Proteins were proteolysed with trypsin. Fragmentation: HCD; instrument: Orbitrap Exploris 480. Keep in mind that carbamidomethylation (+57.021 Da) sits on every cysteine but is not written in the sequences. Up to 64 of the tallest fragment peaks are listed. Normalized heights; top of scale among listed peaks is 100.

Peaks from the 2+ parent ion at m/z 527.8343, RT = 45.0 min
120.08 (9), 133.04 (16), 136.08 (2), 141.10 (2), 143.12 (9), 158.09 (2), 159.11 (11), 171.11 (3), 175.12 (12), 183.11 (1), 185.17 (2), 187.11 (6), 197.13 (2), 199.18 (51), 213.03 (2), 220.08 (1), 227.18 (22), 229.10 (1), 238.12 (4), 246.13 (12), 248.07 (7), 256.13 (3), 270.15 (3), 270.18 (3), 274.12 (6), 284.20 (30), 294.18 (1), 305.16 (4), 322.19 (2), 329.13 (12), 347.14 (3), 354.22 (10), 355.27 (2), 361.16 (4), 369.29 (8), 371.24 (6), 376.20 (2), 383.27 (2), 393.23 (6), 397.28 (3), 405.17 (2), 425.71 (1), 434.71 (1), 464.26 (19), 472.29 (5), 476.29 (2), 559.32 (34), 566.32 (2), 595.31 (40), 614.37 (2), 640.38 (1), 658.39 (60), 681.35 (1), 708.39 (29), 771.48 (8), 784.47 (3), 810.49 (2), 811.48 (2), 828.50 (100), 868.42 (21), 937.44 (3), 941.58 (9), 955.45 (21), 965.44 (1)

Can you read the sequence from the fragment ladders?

Precursor m/z 527.8343, charge 2+, neutral mass 1053.654 Da.

y series, read from the C-terminus, starting from water plus a proton (19.018):
y1 175.12: +156.10 = R
y3 371.24: +196.12 = a gap (could be P + V, in either order)
y4 472.29: +101.05 = T
y5 559.32: +87.03 = S
y6 658.39: +99.07 = V
y7 771.48: +113.09 = L/I
y8 828.50: +57.02 = G
y9 941.58: +113.08 = L/I
Last y -> MH+ (whole peptide): 113.08 = L/I

b series from the N-terminal end, starting value H+ (1.007):
b2 227.18: +226.17 = possibly L/I + L/I
b3 284.20: +57.02 = G
b4 397.28: +113.08 = L/I

Sequence with mass gaps: LLGLVST(196.12 Da)R. Any L could be I.

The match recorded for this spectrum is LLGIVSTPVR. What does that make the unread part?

196.12 Da is PV, whose residues add up to 196.121.
Calculated mass 1053.655 Da; observed 1053.654 Da.

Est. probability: 0.99
Ion assignments: {"y8": 828.50, "y6": 658.39, "a2": 199.18, "y5": 559.32, "b3": 284.20, "b2": 227.18, "y1": 175.12, "VS-CO internal": 159.11, "y3-NH3": 354.22, "LG-CO internal": 143.12, "y9": 941.58, "y7": 771.48, "a4": 369.29, "y3": 371.24, "VS internal": 187.11, "y4": 472.29, "LG internal": 171.11, "GIV internal": 270.18, "b4": 397.28, "LGIV internal": 383.27, "y8-NH3": 811.48, "PV internal": 197.13, "y8-H2O": 810.49, "y1-NH3": 158.09, "y6-H2O": 640.38}